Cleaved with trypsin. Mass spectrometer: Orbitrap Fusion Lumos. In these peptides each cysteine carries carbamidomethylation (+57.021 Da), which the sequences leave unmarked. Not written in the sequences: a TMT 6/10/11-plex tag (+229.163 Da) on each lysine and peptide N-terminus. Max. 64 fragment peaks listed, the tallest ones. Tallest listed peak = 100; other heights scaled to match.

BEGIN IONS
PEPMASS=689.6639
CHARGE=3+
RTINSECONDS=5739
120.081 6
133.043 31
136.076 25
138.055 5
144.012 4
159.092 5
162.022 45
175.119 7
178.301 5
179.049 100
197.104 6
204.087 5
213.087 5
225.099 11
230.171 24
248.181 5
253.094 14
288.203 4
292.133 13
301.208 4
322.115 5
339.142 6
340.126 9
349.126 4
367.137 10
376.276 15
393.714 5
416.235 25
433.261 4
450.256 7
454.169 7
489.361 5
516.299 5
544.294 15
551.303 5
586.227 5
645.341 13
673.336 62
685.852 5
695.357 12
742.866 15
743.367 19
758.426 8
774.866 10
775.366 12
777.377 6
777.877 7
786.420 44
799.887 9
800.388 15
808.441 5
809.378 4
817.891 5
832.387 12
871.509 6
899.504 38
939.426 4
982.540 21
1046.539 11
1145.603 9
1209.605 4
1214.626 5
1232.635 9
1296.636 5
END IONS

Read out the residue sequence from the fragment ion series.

Precursor m/z = 689.6639, charge = 3+, neutral mass = 2065.970 Da.

b ladder (N-terminus first), start = proton (1.007):
b1 301.208: +300.201 = A with the terminal +229.16
b2 416.235: +115.027 = D
b3 544.294: +128.059 = Q
b4 673.336: +129.042 = E
b5 786.420: +113.084 = L/I
b6 899.504: +113.084 = L/I
b7 1046.539: +147.035 = M(+15.99)
b8 1209.605: +163.066 = Y
b9 1296.636: +87.031 = S
Remainder from the last b ion to MH+ minus water: 752.33 = an open gap

From these steps alone: ADQELLM[Oxidation]YS[752.33]. Each L may be isoleucine.

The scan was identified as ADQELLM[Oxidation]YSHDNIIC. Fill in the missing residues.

HDNIIC[Carbamidomethyl] weighs 752.328, for the gap of 752.33.
Whole peptide: calculated 2065.965 Da, measured 2065.970.

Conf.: 99%
Peak labels:
| m/z | ion |
|---|---|
| 133.043 | C(cam) immonium |
| 136.076 | Y immonium |
| 179.049 | y1+ |
| 197.104 | int. SH-CO |
| 225.099 | int. SH |
| 230.171 | tag ion |
| 253.094 | int. HD |
| 292.133 | y2+ |
| 301.208 | b1+ |
| 322.115 | int. SHD-H2O |
| 340.126 | int. SHD |
| 367.137 | int. HDN |
| 416.235 | b2+ |
| 454.169 | int. SHDN |
| 516.299 | a3+ |
| 544.294 | b3+ |
| 645.341 | a4+ |
| 673.336 | b4+ |
| 758.426 | a5+ |
| 774.866 | b11++ |
| 775.366 | b11++ isotope |
| 786.420 | b5+ |
| 871.509 | a6+ |
| 899.504 | b6+ |
| 982.540 | b7-CH4SO+ |
| 1046.539 | b7+ |
| 1145.603 | b8-CH4SO+ |
| 1209.605 | b8+ |
| 1232.635 | b9-CH4SO+ |
| 1296.636 | b9+ |